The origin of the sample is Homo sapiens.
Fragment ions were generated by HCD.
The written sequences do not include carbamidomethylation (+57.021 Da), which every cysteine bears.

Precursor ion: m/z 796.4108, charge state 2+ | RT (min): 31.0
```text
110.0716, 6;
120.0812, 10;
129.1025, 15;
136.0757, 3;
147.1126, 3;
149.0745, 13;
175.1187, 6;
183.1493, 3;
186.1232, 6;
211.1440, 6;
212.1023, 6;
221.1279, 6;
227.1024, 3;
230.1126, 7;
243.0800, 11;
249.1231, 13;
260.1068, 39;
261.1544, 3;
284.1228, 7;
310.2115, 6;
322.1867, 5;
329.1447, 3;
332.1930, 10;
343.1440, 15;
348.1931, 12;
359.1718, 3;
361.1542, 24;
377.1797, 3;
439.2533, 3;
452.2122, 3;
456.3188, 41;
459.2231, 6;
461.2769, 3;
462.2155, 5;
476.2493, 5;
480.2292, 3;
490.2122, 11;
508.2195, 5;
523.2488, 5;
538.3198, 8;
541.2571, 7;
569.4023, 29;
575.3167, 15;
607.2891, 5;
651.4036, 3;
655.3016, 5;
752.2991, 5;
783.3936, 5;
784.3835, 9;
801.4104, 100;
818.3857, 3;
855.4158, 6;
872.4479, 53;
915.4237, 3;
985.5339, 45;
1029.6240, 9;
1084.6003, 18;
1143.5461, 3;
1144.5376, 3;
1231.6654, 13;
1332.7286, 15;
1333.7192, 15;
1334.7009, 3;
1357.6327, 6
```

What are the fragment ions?
147.1126: y1+ +K, 261.1544: y2+ +N, 332.1930: y3+ +A, 575.3167: y6+ +GSV, 801.4104: y8+ +PE, 872.4479: y9+ +A, 985.5339: y10+ +L, 1084.6003: y11+ +V, 1231.6654: y12+ +F, 1332.7286: y13+ +T, 260.1068: b2+ +MQ, 361.1542: b3+ +T, 508.2195: b4+ +F, 607.2891: b5+ +V, 129.1025: y1-H2O+, 783.3936: y8-H2O+, 784.3835: y8-NH3+, 855.4158: y9-NH3+, 243.0800: b2-NH3+, 343.1440: b3-H2O+, 490.2122: b4-H2O+, 1143.5461: b11-H2O+, 1144.5376: b11-NH3+, 480.2292: a4+, 212.1023: QT-H2O internal, 221.1279: TF-CO internal, 227.1024: PE internal, 230.1126: QT internal, 249.1231: TF internal, 284.1228: PEG internal, 348.1931: TFV internal, 359.1718: QTF-H2O internal, 377.1797: QTF internal, 461.2769: TFVL internal, 476.2493: QTFV internal, 120.0812: immonium F

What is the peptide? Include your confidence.
1. MQTFVLAPEGSVANK - 99%

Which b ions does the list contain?
b2, b3, b4 and b5.

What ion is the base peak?
The identity of the m/z 801.4104 peak is y8+: the last 8 residues (PEGSVANK), charge 1+.

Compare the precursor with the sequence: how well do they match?
The theoretical value, m/z 796.4111, yields a relative error of -0.3 ppm.

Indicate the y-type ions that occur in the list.
y1, y2, y3, y6, y8, y9, y10, y11, y12 and y13.